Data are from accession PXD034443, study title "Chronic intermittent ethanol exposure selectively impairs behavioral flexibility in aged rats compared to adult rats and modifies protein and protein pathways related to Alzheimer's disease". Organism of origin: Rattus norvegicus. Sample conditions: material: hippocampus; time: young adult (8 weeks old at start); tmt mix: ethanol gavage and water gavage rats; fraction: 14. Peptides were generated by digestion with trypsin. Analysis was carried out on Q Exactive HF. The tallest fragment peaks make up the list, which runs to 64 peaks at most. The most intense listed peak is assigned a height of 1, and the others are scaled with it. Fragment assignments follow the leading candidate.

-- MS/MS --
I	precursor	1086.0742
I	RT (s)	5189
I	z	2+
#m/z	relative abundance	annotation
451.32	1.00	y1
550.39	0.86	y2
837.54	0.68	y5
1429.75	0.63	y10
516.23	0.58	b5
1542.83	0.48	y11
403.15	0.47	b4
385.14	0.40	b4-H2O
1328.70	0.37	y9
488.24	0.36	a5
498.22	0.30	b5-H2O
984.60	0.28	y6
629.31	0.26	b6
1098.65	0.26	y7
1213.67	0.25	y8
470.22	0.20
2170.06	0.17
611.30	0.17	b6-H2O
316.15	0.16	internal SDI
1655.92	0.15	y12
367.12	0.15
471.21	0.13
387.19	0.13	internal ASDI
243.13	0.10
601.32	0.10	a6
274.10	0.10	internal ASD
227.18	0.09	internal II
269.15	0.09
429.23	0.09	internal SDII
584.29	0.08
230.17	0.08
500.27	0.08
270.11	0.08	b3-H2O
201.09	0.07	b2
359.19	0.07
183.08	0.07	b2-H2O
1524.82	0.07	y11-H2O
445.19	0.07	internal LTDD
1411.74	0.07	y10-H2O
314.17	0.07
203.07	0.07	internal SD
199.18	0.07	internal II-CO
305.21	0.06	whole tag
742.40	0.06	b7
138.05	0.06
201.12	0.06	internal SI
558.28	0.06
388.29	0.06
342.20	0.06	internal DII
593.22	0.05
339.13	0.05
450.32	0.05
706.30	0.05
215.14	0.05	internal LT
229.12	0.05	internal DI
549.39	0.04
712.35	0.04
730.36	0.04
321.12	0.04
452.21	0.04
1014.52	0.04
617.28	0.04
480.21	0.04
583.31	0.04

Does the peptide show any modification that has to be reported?
Yes, list a TMTpro tag on K17.

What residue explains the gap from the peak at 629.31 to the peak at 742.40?
The gap equals 113.09 and corresponds to leucine or isoleucine (L/I), which has a residue mass of 113.08.

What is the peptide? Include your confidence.
EASDIILTDDNFSSIVK(tmtpro)
Reliability: almost certain, 99%